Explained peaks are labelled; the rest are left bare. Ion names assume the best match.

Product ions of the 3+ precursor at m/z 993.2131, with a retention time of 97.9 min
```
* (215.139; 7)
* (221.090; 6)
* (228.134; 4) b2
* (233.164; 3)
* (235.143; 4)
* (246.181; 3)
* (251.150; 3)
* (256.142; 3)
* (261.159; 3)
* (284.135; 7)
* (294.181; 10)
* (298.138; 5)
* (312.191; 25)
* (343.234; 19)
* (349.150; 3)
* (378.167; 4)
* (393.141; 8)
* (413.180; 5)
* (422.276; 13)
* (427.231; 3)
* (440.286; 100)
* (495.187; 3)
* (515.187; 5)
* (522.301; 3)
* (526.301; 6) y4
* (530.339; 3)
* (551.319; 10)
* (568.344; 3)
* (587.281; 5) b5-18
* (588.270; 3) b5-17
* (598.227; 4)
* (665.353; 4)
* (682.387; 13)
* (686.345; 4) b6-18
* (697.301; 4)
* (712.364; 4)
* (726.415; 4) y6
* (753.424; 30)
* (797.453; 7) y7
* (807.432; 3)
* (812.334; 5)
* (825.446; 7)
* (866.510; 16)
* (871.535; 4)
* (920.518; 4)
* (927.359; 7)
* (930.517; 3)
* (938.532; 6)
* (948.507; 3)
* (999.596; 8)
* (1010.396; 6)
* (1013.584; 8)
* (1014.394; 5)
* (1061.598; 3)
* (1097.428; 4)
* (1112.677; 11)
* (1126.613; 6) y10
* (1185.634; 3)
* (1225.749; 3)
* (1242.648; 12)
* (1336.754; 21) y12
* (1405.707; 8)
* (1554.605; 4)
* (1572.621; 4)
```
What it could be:
- QVYVDVPNSKLDGIIPISELASLHIEK - low

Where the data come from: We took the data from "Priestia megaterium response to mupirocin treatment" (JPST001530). The sample derives from Priestia megaterium NBRC 15308 = ATCC 14581. Sample details: strain: NBRC 15308 (ATCC 14581). The protein sample was treated with trypsin for digestion. Instrument used: Q Exactive.